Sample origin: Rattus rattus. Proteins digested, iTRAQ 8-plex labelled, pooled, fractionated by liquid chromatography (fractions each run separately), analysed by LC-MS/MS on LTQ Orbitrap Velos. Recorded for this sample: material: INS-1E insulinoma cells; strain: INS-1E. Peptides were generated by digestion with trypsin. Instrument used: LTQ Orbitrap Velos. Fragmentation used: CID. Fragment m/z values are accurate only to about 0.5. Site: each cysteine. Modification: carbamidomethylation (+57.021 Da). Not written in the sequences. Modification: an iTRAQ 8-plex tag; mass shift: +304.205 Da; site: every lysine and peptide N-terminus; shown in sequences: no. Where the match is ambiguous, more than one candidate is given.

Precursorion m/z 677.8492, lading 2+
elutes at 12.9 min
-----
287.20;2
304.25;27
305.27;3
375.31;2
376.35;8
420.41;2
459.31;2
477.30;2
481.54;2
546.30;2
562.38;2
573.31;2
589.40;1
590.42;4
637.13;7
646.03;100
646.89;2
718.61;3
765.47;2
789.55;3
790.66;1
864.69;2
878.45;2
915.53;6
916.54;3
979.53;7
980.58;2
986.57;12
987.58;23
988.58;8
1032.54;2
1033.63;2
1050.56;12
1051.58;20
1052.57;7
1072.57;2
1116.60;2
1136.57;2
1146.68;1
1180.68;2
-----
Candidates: {"ATLQAM(+15.99)DER": 0.99}
Mods: oxidation on M6 | Elemental formula: C48[13C]7H95N16[15N]O20S | Cleavages seen: 7 of 8 | Protein match: Kynurenine--oxoglutarate transaminase 1 (Kyat1, Q08415) | Location: 406-414 | Observed mass: 1353.684 Da
Fragment matches: 304.25 -> y2, 376.35 -> b1, 459.31 -> b2-H2O, 590.42 -> b3, 718.61 -> b4, 765.47 -> y6, 789.55 -> b5, 790.66 -> b5 13C, 878.45 -> y7, 979.53 -> y8, 980.58 -> y8 13C, 1033.63 -> b7-H2O, 1051.58 -> b7, 1052.57 -> b7 13C, 1180.68 -> b8